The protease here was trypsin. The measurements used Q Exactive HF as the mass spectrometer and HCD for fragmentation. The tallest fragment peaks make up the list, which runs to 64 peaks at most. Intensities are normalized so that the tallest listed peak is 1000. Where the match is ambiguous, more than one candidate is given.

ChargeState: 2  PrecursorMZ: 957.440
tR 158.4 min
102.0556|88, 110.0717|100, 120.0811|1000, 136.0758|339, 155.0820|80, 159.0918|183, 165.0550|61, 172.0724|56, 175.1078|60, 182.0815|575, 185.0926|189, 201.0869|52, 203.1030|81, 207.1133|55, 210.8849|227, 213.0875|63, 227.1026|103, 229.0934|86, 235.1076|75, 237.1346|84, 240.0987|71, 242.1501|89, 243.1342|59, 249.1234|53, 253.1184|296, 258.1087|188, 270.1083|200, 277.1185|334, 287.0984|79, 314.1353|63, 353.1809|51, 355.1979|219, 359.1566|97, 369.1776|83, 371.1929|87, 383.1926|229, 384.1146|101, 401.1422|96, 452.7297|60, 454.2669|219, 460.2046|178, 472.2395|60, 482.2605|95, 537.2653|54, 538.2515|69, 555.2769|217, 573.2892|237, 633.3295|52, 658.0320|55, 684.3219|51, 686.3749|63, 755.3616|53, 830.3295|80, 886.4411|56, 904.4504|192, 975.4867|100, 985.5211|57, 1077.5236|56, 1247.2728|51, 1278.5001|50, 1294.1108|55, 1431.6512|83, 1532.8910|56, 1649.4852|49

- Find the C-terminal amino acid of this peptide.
  That is tyrosine (Y).

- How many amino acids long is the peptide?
  It contains 17 residues.

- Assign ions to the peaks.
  [(182.08, "y_1"), (253.12, "y_2"), (203.10, "b_2"), (460.20, "b_4"), (573.29, "b_5"), (686.37, "b_6"), (985.52, "b_9"), (235.11, "y_2-H2O"), (185.09, "b_2-H2O"), (314.14, "b_3-H2O"), (555.28, "b_5-H2O"), (175.11, "a_2"), (172.07, "int. NG"), (201.09, "int. EA"), (229.09, "int. NN"), (240.10, "int. EQ-H2O"), (242.15, "int. QL"), (243.13, "int. IE"), (249.12, "int. FE-CO"), (258.11, "int. EQ"), (277.12, "int. FE"), (287.10, "int. NGD"), (353.18, "int. EQL-H2O"), (359.16, "int. TEQ"), (371.19, "int. EQL"), (401.14, "int. NNGD"), (472.24, "int. TEQL"), (102.06, "immonium E"), (120.08, "immonium F"), (136.08, "immonium Y")]

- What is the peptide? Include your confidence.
  TTEQLIEAVNNGDFEAY
Match confidence: secure, 99%

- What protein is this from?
  Calcium/calmodulin-dependent protein kinase type II subunit beta (CAMK2B, Q13554), residues 541 to 557.

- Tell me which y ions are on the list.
  y1 and y2.